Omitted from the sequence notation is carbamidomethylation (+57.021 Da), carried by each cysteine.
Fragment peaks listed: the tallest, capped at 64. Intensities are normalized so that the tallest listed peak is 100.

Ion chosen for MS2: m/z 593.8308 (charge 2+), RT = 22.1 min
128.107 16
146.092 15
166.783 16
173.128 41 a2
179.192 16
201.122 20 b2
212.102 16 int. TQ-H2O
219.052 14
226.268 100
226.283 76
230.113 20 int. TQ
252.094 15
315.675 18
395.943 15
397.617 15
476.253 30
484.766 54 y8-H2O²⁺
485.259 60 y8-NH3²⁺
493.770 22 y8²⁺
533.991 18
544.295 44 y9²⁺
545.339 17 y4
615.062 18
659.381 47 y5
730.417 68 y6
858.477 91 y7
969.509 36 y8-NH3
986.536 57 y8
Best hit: VTQQANELKR, probability 0.99
Mods: none; Monoisotopic mass: 1185.6466 Da; Share of listed intensity explained: 61%; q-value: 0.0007; Organism: Chlamydomonas reinhardtii

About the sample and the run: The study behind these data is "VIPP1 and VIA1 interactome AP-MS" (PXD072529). The study's record names Synechocystis sp. PCC 6803 and Chlamydomonas reinhardtii. The sample: extract: co-immunoprecipitation eluate, in-gel trypsin digest. The protease here was trypsin. Note that fragmentation was by HCD.